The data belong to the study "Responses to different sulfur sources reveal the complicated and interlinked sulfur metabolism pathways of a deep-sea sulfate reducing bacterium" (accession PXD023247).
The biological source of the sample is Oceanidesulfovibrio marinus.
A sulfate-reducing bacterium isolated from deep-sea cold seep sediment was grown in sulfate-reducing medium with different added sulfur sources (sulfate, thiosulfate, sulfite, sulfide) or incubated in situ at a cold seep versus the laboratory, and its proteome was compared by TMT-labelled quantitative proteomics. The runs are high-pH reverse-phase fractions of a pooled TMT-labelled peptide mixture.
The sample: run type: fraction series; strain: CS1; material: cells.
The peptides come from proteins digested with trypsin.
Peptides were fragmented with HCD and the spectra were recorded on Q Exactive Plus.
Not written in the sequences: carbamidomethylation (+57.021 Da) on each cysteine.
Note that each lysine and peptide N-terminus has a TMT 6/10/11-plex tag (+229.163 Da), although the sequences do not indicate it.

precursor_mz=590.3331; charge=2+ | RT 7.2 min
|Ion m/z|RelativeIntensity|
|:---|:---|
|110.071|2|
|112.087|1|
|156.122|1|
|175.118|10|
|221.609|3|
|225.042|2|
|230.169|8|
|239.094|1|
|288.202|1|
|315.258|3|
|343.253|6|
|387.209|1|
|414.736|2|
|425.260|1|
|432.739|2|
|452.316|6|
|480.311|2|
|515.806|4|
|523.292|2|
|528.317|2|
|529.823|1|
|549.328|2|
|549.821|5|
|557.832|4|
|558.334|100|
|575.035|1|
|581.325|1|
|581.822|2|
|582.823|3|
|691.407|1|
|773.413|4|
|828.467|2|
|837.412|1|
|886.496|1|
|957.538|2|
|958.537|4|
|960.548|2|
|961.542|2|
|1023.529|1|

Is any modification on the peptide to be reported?
Yes, this peptide has oxidation on M3.

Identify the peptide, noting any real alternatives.
LHM[Oxidation]QHIR
How sure: 98%
Alternatives: none found

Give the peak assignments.
175.118: y1
288.202: y2
425.260: y3
837.412: y6
343.253: b1
480.311: b2
773.413: y6-CH4SO
691.407: b4-CH4SO
828.467: b5-CH4SO
315.258: a1
452.316: a2
558.334: parent-CH4SO++
581.325: parent-H2O++
581.822: parent-NH3++
110.071: imm H
112.087: imm R-NH3
230.169: tag ion

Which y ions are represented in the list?
y1, y2, y3 and y6.

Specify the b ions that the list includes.
b1 and b2.

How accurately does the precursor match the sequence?
The m/z calculates to 590.3345, so the error is -2.4 ppm.

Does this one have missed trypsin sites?
The peptide contains none.